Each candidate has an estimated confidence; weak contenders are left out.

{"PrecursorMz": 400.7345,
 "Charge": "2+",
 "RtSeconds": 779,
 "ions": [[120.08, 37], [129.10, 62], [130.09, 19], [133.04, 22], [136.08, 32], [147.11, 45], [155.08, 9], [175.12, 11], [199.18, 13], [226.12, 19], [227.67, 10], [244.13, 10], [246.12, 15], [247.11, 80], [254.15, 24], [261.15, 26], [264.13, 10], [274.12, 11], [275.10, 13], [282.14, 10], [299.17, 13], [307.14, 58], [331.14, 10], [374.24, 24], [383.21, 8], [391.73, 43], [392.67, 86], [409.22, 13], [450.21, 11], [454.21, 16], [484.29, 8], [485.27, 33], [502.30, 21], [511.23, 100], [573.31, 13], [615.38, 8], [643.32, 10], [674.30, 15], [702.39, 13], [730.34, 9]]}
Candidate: QGIQLNK
Posterior probability: 98%
Calculated mass: 799.4552 Da
Precursor mass error: -0.9 ppm
Bonds covered: 5 of 6
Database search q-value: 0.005
Source protein: Actin nucleation-promoting factor WAS (WAS, P42768)
Residues: 440-446
Protein's organism: Homo sapiens
Observed mass: 799.454 Da
Order taken from the database: Q1-G2
Explained peaks:
ion	m/z
y1	147.11
y2	261.15
y3	374.24
y4	502.30
y5	615.38
b3	299.17
y1-H2O	129.10
y1-NH3	130.09
y2-NH3	244.13
y4-H2O	484.29
y4-NH3	485.27
b3-NH3	282.14
b4-H2O	409.22
prec-H2O^2	391.73

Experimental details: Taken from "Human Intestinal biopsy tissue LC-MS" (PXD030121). The sample comes from Homo sapiens. Sample conditions: material: colon biopsy tissue; clinical group: severe ulcerative colitis; treatment: none (no infliximab history). For digestion, trypsin was used. Peptides were fragmented with HCD and the spectra were recorded on Orbitrap Exploris 480.